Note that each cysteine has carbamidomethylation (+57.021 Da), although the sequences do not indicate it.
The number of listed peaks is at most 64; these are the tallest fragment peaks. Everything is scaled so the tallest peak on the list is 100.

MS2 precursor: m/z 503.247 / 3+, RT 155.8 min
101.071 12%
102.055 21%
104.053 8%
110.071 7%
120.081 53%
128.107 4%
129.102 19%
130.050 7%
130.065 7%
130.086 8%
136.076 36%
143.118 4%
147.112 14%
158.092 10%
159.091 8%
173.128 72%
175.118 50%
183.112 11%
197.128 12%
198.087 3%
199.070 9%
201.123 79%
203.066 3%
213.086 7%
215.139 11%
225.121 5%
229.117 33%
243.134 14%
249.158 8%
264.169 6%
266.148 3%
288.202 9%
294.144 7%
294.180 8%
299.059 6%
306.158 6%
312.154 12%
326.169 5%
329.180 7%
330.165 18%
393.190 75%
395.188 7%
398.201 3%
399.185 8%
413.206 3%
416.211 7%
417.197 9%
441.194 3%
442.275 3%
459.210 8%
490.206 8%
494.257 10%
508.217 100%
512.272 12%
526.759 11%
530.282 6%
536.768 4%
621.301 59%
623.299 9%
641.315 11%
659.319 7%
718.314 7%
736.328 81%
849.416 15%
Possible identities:
  TVQ[Deamidated]SLEIDLDSMR (confidence 0.99)
Modified residues: deamidation on Q3
Molecular formula: C62H106N16O25S
Explained intensity: 70%
Bond coverage: 11 of 12
Residues the ladder does not order: T1-V2
Peak assignments: 175.118 (y1+); 306.158 (y2+); 393.190 (y3+); 508.217 (y4+); 621.301 (y5+); 736.328 (y6+); 849.416 (y7+); 201.123 (b2+); 330.165 (b3+); 417.197 (b4+); 530.282 (b5+); 659.319 (b6+); 158.092 (y1-NH3+); 490.206 (y4-H2O+); 718.314 (y6-H2O+); 183.112 (b2-H2O+); 312.154 (b3-H2O+); 399.185 (b4-H2O+); 512.272 (b5-H2O+); 641.315 (b6-H2O+); 173.128 (a2+); 203.066 (int(DS)); 215.139 (int(LE-CO)); 225.121 (int(LE-H2O)); 229.117 (int(VQ[Deamidated])); 243.134 (int(LE)); 459.210 (int(Q[Deamidated]SLE)); 102.055 (imm E); 104.053 (imm M)

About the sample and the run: Species of origin: Homo sapiens. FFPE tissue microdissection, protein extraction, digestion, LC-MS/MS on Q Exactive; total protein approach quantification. Recorded for this sample: material: colorectal tissue, microdissected cells (FFPE); clinical group: adenoma. Digestion of the proteins employed trypsin. MS/MS fragmentation: HCD.